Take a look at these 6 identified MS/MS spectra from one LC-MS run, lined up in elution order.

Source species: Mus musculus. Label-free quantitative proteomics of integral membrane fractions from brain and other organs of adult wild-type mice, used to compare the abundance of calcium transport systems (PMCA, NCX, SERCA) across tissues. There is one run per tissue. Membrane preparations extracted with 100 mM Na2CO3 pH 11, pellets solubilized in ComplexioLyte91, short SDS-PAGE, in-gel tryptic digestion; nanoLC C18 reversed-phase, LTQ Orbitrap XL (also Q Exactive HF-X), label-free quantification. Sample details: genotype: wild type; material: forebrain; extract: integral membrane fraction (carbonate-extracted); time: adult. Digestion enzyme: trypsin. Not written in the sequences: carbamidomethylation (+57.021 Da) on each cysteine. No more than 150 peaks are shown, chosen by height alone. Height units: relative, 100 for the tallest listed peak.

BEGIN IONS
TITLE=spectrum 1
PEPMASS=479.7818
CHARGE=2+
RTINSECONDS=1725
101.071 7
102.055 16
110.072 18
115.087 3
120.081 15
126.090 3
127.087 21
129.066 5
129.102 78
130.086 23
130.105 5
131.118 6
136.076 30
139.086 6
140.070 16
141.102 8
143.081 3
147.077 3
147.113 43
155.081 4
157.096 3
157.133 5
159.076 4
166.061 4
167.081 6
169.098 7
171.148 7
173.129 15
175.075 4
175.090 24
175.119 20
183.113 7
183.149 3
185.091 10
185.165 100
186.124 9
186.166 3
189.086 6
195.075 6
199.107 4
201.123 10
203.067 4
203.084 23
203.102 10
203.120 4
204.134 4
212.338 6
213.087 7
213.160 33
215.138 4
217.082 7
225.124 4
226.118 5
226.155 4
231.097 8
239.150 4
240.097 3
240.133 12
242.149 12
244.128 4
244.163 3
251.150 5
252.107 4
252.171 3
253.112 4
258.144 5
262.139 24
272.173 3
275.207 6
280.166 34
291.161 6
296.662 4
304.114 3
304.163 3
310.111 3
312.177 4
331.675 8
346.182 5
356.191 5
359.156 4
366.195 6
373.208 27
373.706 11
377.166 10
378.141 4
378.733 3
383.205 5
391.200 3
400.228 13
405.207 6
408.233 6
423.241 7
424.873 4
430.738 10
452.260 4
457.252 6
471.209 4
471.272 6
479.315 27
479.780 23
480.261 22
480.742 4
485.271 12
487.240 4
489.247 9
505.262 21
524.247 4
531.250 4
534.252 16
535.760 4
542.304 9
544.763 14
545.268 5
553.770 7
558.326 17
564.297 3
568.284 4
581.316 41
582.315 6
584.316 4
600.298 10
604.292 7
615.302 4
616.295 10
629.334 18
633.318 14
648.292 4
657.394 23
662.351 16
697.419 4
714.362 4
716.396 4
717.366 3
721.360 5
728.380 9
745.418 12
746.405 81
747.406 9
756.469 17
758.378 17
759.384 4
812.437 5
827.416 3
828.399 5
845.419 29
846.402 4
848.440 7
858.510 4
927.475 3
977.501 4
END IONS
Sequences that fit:
#1 LVLQKDDK: very high
Elemental formula: C42H75N11O14; Intensity explained: 33%; Observed mass: 957.549 Da
Peak annotations:
- 185.165: a2
- 746.405: y6
- 129.102: y1-H2O
- 147.113: y1
- 213.160: b2
- 262.139: y2
- 479.780: prec++
- 130.086: y1-NH3
- 505.262: y4
- 633.318: y5
- 485.271: int LQKD
- 616.295: y5-NH3
- 377.166: y3
- 747.406: y6 M+1
- 101.071: Imm-Q
- 423.241: y7++
- 471.272: prec-NH3++
- 130.105: y1-H2O M+1
- 615.302: y5-H2O
- 697.419: b6
- 359.156: y3-H2O
- 244.128: y2-H2O
- 186.166: a2 M+1
Probably co-isolated: ISESAAPGAR, charge 2, m/z 479.75; its peaks: y1 175.119, b2 201.123, y4 400.228, y6 542.304, y7 629.334, y8 758.378

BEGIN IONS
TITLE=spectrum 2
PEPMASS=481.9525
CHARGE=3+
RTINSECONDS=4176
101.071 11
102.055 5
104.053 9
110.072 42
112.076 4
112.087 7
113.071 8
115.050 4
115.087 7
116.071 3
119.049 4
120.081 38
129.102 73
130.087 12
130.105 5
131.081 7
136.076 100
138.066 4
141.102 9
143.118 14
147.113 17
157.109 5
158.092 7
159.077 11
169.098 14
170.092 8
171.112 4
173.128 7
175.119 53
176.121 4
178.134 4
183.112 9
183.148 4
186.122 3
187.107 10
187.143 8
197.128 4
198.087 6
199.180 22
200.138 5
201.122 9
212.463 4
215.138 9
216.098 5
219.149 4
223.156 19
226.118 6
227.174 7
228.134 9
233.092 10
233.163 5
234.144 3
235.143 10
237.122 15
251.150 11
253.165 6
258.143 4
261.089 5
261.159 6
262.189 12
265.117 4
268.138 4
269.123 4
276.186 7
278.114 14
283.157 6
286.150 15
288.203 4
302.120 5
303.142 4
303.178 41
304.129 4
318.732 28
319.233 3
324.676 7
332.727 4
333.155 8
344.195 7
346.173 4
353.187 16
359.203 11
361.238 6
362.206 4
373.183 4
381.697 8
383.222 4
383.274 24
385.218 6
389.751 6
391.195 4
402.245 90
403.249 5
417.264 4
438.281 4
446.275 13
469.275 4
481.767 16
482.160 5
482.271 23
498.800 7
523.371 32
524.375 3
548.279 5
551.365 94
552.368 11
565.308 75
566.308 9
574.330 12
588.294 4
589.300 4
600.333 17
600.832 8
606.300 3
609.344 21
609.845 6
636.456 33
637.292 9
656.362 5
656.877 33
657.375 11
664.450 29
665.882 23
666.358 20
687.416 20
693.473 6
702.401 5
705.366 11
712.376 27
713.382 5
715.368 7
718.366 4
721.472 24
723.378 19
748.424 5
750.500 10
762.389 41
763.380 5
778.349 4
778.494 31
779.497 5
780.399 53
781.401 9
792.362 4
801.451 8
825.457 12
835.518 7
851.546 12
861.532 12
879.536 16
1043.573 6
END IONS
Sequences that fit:
#1 LLRPALGGTYVQR: very high
Elemental formula: C65H110N20O17; Intensity explained: 63%; Taxon: Mus musculus; Observed mass: 1442.836 Da
Peak annotations:
- 136.076: Imm-Y
- 551.365: b5
- 402.245: y3
- 565.308: y4
- 175.119: y1
- 780.399: y7
- 762.389: y7-H2O
- 303.178: y2
- 636.456: a6
- 656.877: y12-H2O++
- 523.371: a5
- 778.494: b8
- 664.450: b6
- 383.274: b3
- 721.472: b7
- 665.882: y12++
- 199.180: a2
- 609.344: y11++
- 666.358: y5
- 723.378: y6
- 600.333: y11-H2O++
- 353.187: y6-H2O++
- 879.536: b9
- 237.122: int TY-CO
- 286.150: y2-NH3
- 169.098: int PA
- 143.118: int LG-CO
- 861.532: b9-H2O
- 851.546: a9
- 657.375: y12-H2O++ M+1
- 159.077: int GT
- 101.071: Imm-Q
- 705.366: y6-H2O
- 552.368: b5 M+1
- 750.500: a8
- 566.308: y4 M+1
- 781.401: y7 M+1
- 141.102: int PA-CO
- 228.134: int VQ
- 600.832: y11-H2O++ M+1
- 381.697: y7-H2O++
- 158.092: y1-NH3
- 276.186: b5++
- 112.087: Imm-R-NH3
- 324.676: y5-H2O++
- 227.174: b2
- 131.081: int GT-CO
- 1043.573: y10-H2O
- 361.238: b7++
- 609.845: y11++ M+1
- 283.157: y4++
- 693.473: a7
- 385.218: y3-NH3
- 198.087: int GGT-H2O
- 389.751: b8++
- 763.380: y7-NH3
- 157.109: y1-H2O
- 216.098: int GGT
- 779.497: b8 M+1
- 548.279: y4-NH3
- 403.249: y3 M+1
- 200.138: int VQ-CO
- 171.112: int LG
- 115.050: int GG
- 176.121: y1 M+1
- 265.117: int TY
- 332.727: b6++
- 438.281: int LRPA
- 524.375: a5 M+1
Probably co-isolated: YNLQSALR, charge 2, m/z 482.76; its peaks: b2 278.114, y2 288.203, b3 391.195, y4 446.275, y5 574.330, y6 687.416, y7 801.451

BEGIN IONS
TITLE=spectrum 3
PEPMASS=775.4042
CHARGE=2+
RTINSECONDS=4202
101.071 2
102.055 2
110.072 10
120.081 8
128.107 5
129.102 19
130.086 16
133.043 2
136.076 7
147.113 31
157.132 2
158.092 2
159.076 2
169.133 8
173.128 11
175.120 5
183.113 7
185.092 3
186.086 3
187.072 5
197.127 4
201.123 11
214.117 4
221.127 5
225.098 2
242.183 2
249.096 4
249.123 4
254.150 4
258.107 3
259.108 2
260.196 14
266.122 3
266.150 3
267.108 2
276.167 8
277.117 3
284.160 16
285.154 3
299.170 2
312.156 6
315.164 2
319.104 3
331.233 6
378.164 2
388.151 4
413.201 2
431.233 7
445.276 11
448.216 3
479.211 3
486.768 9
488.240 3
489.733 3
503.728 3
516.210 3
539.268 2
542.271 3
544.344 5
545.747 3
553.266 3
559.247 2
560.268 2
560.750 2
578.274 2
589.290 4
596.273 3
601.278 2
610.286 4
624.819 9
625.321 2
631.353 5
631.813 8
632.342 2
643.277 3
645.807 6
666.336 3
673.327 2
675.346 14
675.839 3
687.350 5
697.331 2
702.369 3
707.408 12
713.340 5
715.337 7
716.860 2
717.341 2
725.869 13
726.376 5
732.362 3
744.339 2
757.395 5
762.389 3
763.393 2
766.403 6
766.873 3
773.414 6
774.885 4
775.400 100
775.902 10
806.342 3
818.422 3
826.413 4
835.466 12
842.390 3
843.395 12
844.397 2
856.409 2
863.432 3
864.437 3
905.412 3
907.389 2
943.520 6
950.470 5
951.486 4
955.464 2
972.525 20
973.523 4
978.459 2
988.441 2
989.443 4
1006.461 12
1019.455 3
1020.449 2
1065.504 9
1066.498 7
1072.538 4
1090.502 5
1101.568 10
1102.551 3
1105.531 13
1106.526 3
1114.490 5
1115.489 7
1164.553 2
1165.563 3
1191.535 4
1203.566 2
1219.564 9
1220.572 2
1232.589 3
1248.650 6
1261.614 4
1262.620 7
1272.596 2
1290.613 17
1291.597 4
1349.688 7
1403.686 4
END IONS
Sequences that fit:
#1 VTTFEHQYVNAIK: very high
Elemental formula: C71H108N18O21; Intensity explained: 67%; Taxon: Mus musculus; Observed mass: 1548.794 Da
Peak annotations:
- 775.400: prec++
- 147.113: y1
- 972.525: y8
- 129.102: y1-H2O
- 1290.613: b11
- 130.086: y1-NH3
- 284.160: b3-H2O
- 260.196: y2
- 675.346: y11++
- 725.869: y12++
- 1105.531: b9
- 707.408: y6
- 835.466: y7
- 843.395: b7
- 1006.461: b8
- 445.276: y4
- 201.123: b2
- 173.128: a2
- 1101.568: y9
- 110.072: Imm-H
- 775.902: prec++ M+1
- 624.819: y10++
- 486.768: y8++
- 1219.564: b10
- 120.081: Imm-F
- 183.113: b2-H2O
- 1349.688: y11
- 1262.620: a11
- 136.076: Imm-Y
- 715.337: b6
- 431.233: b4-H2O
- 766.403: prec-H2O++
- 331.233: y3
- 645.807: b11++
- 544.344: y5
- 221.127: int TF-CO
- 726.376: y12++ M+1
- 1403.686: b12
- 249.096: int EH-H2O
- 610.286: b10++
- 973.523: y8 M+1
- 214.117: int VN
- 989.443: b8-NH3
- 249.123: int TF
- 186.086: int NA
- 1106.526: b9 M+1
- 503.728: b8++
- 285.154: int VNA
- 666.336: y11-H2O++
- 448.216: int YVNA
- 277.117: int FE
- 553.266: b9++
- 479.211: int TTFE
- 378.164: int TFE
- 413.201: b7-H2O++
- 102.055: Imm-E
- 578.274: b5
- 716.860: y12-H2O++
- 625.321: y10++ M+1
- 601.278: b10-H2O++
- 101.071: Imm-Q
- 299.170: int NAI
- 844.397: b7 M+1
- 697.331: b6-H2O
- 259.108: int FE-H2O
- 1272.596: b11-H2O
- 267.108: int EH
- 560.268: b5-H2O
- 158.092: int NA-CO
- 988.441: b8-H2O
- 1220.572: b10 M+1

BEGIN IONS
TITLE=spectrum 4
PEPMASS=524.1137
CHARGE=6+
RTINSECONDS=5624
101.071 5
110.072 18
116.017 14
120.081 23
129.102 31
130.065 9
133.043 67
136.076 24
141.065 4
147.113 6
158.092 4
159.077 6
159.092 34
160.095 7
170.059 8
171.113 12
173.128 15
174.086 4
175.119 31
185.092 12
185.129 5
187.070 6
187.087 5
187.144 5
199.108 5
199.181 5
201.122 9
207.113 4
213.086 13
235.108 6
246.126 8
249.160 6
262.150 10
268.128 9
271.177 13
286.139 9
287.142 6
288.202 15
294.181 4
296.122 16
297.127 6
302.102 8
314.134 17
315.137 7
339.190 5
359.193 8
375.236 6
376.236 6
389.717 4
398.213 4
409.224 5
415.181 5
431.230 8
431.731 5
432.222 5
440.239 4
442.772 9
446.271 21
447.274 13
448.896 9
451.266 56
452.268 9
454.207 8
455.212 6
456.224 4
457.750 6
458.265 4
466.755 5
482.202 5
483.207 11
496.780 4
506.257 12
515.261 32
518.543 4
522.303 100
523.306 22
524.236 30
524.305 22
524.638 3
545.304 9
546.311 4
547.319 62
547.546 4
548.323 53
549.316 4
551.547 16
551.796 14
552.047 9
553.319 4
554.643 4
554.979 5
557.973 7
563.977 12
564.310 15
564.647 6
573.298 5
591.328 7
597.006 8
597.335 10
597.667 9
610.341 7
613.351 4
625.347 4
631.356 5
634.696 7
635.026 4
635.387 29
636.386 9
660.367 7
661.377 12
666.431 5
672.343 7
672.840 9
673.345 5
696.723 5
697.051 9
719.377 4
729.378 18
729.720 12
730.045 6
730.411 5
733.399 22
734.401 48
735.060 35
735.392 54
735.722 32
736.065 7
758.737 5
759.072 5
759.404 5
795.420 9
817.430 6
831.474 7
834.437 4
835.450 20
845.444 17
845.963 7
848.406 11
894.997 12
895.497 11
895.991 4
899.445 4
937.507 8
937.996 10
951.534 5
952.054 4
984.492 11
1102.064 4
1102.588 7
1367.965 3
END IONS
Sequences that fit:
#1 NSKPIHTTILNPHVHVIGEDAACIAYIR: very high
Elemental formula: C139H223N41O40S; Intensity explained: 40%; Observed mass: 3138.639 Da
Peak annotations:
- 522.303: y4
- 133.043: Imm-C(cam)
- 451.266: y3
- 735.392: b20+++ M+1
- 735.060: b20+++
- 735.722: b20+++ M+2
- 175.119: y1
- 635.387: y5
- 136.076: Imm-Y
- 523.306: y4 M+1
- 110.072: Imm-H
- 288.202: y2
- 564.310: b15+++ M+1
- 271.177: y2-NH3
- 563.977: b15+++
- 894.997: b16++
- 895.497: b16++ M+1
- 262.150: b5-NH3++
- 597.335: b16+++ M+1
- 452.268: y3 M+1
- 795.420: y6
- 597.667: b16+++ M+2
- 697.051: b19+++ M+1
- 636.386: y5 M+1
- 431.230: b8-H2O++
- 597.006: b16+++
- 634.696: b17+++
- 610.341: b11++
- 564.647: b15+++ M+2
- 759.072: b21+++ M+1
- 415.181: int IGED
- 339.190: b6++
- 696.723: b19+++
- 759.404: b21+++ M+2
- 951.534: b17++
- 758.737: b21+++
- 431.731: b8-H2O++ M+1
- 409.224: b4-H2O
- 398.213: y6++
- 174.086: a2
- 895.991: b16++ M+2
- 389.717: b7++
- 496.780: b9++
- 553.319: b10++
- 440.239: b8++
- 635.026: b17+++ M+1
- 158.092: y1-NH3

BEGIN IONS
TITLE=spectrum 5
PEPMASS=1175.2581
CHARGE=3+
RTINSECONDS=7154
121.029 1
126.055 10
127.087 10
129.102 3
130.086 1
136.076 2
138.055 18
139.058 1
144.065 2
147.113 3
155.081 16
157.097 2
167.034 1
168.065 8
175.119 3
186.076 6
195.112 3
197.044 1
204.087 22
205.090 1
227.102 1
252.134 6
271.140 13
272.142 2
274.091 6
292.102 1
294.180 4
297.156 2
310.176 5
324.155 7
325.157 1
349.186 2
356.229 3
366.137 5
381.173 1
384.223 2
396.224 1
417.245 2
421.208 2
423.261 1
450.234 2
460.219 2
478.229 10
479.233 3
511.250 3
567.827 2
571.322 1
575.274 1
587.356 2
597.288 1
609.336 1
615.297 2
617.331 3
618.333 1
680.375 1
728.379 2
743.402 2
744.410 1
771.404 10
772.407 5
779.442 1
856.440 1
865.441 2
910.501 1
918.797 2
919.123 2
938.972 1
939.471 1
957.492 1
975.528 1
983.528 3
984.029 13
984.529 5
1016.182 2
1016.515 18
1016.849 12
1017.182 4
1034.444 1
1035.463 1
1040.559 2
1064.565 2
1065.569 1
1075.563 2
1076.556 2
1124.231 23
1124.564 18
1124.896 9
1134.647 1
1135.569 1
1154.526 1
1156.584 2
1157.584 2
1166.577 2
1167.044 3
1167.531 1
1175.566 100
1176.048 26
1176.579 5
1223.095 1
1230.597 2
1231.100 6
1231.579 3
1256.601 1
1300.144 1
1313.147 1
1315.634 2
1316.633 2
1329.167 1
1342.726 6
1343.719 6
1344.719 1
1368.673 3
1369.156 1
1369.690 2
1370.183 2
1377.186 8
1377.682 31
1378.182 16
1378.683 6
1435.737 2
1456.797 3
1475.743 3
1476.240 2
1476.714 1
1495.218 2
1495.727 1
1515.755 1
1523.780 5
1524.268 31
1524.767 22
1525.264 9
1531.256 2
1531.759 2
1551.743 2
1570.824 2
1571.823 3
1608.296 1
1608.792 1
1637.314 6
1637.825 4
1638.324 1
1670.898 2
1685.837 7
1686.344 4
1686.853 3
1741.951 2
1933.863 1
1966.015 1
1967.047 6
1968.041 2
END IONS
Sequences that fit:
#1 GPPPEPPVPPVPGVSEDEAGGPGSADRAEIELLYK: high
Elemental formula: C157H243N39O53; Intensity explained: 16%; Taxon: Mus musculus; Observed mass: 3522.752 Da
Peak annotations:
- 155.081: b2
- 771.404: b8
- 127.087: a2
- 478.229: b5
- 1377.186: y27++
- 324.155: int PPE
- 252.134: b3
- 772.407: b8 M+1
- 310.176: y2
- 1523.780: y30++
- 294.180: int PPV
- 147.113: y1
- 129.102: y1-H2O
- 479.233: b5 M+1
- 1368.673: y27-NH3++
- 617.331: int PPEPPV
- 136.076: Imm-Y
- 587.356: int PPVPPV
- 421.208: int PPPE
- 460.219: b5-H2O
- 1230.597: y24++
- 567.827: y9++
- 450.234: a5
- 349.186: b4
- 865.441: y17-NH3++
- 423.261: y3
- 325.157: int PPE M+1
- 618.333: int PPEPPV M+1
- 130.086: y1-NH3
- 1134.647: y9

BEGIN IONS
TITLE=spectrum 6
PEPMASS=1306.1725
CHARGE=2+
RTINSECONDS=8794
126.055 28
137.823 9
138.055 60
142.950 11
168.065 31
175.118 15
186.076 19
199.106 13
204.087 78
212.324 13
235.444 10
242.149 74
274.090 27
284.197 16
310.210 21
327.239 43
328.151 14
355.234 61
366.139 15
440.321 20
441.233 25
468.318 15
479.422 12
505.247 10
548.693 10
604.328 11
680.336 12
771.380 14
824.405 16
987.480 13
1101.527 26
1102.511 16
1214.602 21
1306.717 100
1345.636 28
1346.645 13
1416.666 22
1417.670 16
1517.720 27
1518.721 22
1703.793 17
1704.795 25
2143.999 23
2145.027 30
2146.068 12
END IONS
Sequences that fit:
#1 AGLILPTELWTAMLNYGYVGCIR: very high
Elemental formula: C120H187N29O32S2; Intensity explained: 54%; Observed mass: 2610.330 Da
Peak annotations:
- 242.149: b3
- 355.234: b4
- 327.239: a4
- 1345.636: y11
- 1517.720: y13
- 1101.527: y9
- 1704.795: y14 M+1
- 441.233: int LPTE
- 2143.999: y18
- 1416.666: y12
- 1518.721: y13 M+1
- 1214.602: y10
- 440.321: a5
- 1703.793: y14
- 284.197: int GLI
- 824.405: y7
- 1417.670: y12 M+1
- 468.318: b5
- 175.118: y1
- 328.151: int PTE
- 1346.645: y11 M+1
- 199.106: int PT
- 987.480: y8
- 2146.068: b20-H2O
- 604.328: y5
- 505.247: y4